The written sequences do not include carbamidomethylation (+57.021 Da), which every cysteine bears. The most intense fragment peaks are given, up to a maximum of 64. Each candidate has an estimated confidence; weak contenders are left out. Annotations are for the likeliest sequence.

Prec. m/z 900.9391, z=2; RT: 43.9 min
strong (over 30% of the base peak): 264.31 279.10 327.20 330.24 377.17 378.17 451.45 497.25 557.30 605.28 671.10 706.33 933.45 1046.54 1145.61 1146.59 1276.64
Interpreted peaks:
1046.54  y(9)
279.10  b(2)
378.17  b(3)
1145.61  y(10)
706.33  y(6)
1276.64  y(11)
933.45  y(8)
377.17  y(3)
605.28  y(5)
327.20  int VIN
Peptide: YDVFMVINITDIDDK (prob. 99%)
Mods: none; Formula: C81H125N17O27S; Calculated monoisotopic mass: 1799.8652 Da; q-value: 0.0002; Neutral mass: 1799.864 Da; Stretches of unproven order: Y1-D2, N8-I9, D11-I12, D13-K15

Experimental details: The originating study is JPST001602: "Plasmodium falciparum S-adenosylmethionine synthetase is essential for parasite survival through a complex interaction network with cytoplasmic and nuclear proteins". The sample: organism: Plasmodium falciparum; strain: NF54; extract: streptavidin pull-down of biotinylated proteins; method: nanoLC-MS/MS Orbitrap Exploris 480 DDA positive mode. The enzyme used for digestion was trypsin. The method of fragmentation was HCD.